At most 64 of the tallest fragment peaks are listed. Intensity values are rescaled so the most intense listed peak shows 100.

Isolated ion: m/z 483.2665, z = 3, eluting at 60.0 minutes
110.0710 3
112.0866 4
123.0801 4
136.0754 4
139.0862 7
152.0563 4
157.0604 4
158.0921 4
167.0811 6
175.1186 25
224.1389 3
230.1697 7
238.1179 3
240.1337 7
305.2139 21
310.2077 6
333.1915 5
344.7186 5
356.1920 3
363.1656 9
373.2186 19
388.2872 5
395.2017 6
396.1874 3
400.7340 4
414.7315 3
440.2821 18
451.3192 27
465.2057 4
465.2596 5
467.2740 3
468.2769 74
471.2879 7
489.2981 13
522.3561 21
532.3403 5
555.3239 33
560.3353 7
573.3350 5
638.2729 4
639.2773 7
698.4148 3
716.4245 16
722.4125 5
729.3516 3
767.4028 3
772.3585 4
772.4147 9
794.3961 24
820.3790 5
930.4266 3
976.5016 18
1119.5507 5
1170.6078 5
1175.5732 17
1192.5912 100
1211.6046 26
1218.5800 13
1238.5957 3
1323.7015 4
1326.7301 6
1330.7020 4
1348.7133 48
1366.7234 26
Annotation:
* 451.3192 = y(1) +K(tmtpro)
* 522.3561 = y(2) +A
* 310.2077 = y(3)²⁺ +P
* 468.2769 = b(1) +(tmtpro)-Y
* 344.7186 = y(4)-H3PO4²⁺
* 440.2821 = a(1)
* 136.0754 = immonium Y
* 305.2139 = cleaved tag
Sequence: (tmtpro)-YPPS(ph)PAK(tmtpro)
Match confidence: 99%
Mods: a TMTpro tag on the N-terminus, phosphorylation on S4 and a TMTpro tag on K7
Chemical formula: C52[13C]14H105N10[15N]4O19P
Matched intensity: 23%
Backbone bonds with an ion: 4 of 6
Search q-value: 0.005
Species: Mus musculus
Order not shown by the fragments: P2-S4

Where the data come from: Sample: Mus musculus. Recorded for this sample: material: chondrocytes; extract: phosphopeptide enriched (Fe-NTA); fraction: 01. enzyme=trypsin. What were the spectra measured on? Orbitrap Fusion Lumos.